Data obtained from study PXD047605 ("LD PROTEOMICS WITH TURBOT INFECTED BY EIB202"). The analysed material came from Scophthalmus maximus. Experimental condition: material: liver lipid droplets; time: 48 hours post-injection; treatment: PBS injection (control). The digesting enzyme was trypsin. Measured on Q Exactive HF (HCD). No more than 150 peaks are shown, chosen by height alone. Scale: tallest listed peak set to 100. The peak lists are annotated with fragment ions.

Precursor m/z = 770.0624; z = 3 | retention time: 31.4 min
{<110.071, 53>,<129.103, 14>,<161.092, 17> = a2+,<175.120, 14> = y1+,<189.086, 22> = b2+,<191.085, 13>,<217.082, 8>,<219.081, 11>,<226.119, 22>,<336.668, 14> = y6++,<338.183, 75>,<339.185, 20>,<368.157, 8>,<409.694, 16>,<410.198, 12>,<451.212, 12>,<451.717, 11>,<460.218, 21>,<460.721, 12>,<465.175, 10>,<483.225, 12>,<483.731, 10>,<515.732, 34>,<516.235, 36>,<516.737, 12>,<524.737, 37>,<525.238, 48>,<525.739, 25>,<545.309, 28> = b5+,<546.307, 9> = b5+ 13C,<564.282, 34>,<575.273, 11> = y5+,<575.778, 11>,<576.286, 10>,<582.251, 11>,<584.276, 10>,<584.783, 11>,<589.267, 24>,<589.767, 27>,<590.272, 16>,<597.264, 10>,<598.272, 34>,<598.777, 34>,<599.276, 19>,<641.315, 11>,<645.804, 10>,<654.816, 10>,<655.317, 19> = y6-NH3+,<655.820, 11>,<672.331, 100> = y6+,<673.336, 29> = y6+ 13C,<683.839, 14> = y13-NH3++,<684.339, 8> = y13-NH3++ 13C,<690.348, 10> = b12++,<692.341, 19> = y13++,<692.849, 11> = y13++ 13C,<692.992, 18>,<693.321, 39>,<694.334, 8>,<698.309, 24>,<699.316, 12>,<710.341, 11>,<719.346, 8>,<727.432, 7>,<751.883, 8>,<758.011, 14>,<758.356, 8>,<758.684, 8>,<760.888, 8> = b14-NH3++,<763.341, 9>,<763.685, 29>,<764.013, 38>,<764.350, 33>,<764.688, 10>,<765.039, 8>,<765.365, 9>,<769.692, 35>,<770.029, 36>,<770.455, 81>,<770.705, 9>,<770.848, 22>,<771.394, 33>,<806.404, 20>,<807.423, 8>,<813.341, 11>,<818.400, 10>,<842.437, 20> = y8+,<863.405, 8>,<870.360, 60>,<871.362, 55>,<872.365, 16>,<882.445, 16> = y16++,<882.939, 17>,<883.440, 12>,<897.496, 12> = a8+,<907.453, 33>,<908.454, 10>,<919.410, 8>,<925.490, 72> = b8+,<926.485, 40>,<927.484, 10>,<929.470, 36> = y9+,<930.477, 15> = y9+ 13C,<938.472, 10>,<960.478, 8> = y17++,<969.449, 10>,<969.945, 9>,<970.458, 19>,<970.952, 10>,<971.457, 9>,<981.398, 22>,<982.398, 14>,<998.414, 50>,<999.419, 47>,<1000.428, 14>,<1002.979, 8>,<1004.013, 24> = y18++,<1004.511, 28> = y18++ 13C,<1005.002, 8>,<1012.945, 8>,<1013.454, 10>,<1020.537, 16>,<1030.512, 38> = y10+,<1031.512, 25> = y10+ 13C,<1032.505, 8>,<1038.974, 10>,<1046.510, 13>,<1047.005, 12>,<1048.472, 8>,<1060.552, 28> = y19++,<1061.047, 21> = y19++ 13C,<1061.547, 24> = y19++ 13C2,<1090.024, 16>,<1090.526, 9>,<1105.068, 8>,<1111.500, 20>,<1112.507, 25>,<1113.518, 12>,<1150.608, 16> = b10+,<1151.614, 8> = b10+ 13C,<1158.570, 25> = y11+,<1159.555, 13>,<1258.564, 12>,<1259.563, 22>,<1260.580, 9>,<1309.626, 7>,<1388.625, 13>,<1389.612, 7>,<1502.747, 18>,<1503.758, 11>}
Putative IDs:
- TSLSRPPWPQQTSAVPAEEAR [almost certain]
Mods: none
Calculated mass: 2307.1608 Da
Share of listed intensity explained: 26%
Bond coverage: 12 of 20
Probable co-eluting peptide: ETHDVSLHEFIQGDTSGDYR, 3+, precursor 769.35. Ions: y2+ 338.183, b3+ 368.157, b5+ 582.251, y5+ 597.264, y6+ 698.309, y7+ 813.341, y8+ 870.360, y9+ 998.414, b9+ 1048.472, y10+ 1111.500, y11+ 1258.564